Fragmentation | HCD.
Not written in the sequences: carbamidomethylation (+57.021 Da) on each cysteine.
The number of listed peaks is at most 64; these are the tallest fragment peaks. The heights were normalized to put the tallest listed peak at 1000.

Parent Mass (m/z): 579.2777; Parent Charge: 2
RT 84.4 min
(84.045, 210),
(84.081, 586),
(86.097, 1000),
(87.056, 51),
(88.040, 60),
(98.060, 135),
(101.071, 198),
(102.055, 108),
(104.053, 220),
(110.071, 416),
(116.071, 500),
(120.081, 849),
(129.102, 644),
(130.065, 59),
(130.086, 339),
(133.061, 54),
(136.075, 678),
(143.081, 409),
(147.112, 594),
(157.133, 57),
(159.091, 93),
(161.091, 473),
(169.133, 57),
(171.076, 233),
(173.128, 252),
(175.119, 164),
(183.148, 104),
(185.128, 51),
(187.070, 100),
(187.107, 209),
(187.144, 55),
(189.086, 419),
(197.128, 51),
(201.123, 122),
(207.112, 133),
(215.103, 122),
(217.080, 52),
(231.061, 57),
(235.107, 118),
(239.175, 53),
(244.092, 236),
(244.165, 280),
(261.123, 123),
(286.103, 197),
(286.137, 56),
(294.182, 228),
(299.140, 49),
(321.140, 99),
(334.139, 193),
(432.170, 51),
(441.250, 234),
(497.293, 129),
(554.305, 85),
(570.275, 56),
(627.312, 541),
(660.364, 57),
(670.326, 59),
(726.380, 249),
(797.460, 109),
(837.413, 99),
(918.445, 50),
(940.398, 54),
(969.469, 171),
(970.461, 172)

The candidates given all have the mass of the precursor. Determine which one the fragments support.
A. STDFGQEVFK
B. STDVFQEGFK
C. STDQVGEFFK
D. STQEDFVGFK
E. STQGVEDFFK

Choice C (STDQVGEFFK). Looking at matched b and y ions, we get 4 for A, 4 for B, 8 for C, 4 for D and 5 for E.

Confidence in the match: 99%
Marked peaks: 120.08 (immonium F), 129.10 (y_1-H2O), 147.11 (y_1), 84.08 (immonium K-NH3), 627.31 (y_5), 161.09 (a_2), 189.09 (b_2), 130.09 (y_1-NH3), 726.38 (y_6), 441.25 (y_3), 171.08 (b_2-H2O), 294.18 (y_2), 84.05 (immonium E-H2O), 101.07 (immonium Q), 286.10 (b_3-H2O), 334.14 (GEF internal), 969.47 (y_8), 102.06 (immonium E), 837.41 (y_7-NH3), 88.04 (immonium D), 570.28 (parent-H2O(2+)), 286.14 (VGE internal), 432.17 (b_4)